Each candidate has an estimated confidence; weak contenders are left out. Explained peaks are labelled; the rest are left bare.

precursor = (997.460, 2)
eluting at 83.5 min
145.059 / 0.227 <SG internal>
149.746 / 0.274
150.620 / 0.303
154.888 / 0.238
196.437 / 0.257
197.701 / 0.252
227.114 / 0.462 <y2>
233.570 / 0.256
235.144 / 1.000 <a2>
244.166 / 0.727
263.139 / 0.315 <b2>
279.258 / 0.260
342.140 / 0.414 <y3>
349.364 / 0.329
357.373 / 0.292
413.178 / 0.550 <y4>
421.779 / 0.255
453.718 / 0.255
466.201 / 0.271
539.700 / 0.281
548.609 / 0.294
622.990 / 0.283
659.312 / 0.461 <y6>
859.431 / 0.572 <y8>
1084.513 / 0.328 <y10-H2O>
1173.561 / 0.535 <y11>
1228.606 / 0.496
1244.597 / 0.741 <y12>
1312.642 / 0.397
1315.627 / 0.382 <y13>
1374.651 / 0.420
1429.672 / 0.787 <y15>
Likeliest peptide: YVSSGAGGAAAQDSLFVADHA
Posterior probability: 0.90
Mods: none; Explained intensity: 52%; Bond coverage: 10 of 20; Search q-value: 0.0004; Protein match: Fructose-bisphosphate aldolase (ALDOA, A0A671VEZ0); Residues: 343-363; Species: Sparus aurata; Order taken from the database: Y1-V2, S3-A6, A11-D13, S14-L15, F16-V17, H20-A21

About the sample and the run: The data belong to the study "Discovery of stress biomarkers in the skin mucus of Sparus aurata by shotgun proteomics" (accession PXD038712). Species of origin: Sparus aurata. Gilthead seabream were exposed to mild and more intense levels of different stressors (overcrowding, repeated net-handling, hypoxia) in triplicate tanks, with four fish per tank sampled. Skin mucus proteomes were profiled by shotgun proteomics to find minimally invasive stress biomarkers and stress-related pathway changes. The sample: material: skin mucus; treatment: hypoxia. Proteins were cut into peptides with trypsin. Acquisition was done on Q Exactive.